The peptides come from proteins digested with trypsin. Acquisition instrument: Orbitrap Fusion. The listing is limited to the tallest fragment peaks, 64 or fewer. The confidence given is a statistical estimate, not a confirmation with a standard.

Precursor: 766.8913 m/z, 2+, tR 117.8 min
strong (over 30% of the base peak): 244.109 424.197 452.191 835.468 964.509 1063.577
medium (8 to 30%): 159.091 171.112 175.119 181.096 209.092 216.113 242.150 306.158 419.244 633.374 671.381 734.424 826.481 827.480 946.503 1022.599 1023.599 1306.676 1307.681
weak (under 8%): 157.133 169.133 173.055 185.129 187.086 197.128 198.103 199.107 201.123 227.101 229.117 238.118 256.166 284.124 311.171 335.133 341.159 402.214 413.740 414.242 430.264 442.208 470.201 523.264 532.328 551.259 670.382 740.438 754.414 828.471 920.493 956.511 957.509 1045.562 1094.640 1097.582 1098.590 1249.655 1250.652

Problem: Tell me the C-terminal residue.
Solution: The residue is arginine (R).

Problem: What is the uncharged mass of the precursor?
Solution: The value is 1531.768 Da, the product of (m/z − 1.00728) and 2.

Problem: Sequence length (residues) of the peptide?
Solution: The peptide has 13 residues.

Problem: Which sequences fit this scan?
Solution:
- EPGWVETTTLLMR | 0.99

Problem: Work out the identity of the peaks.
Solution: y1 at 175.119 | y2 at 306.158 | y3 at 419.244 | y4 at 532.328 | y5 at 633.374 | y6 at 734.424 | y7 at 835.468 | y8 at 964.509 | y9 at 1063.577 | y10 at 1249.655 | y11 at 1306.676 | b2 at 227.101 | b3 at 284.124 | b4 at 470.201 | y3-NH3 at 402.214 | y8-H2O at 946.503 | y9-H2O at 1045.562 | b2-H2O at 209.092 | b4-H2O at 452.191 | b5-H2O at 551.259 | a2 at 199.107 | a4 at 442.208 | int(VE-CO) at 201.123 | int(GW-CO) at 216.113 | int(VE) at 229.117 | int(GW) at 244.109 | int(PGW) at 341.159 | Imm-W at 159.091 | y10 iso1 at 1250.652 | y11 iso1 at 1307.681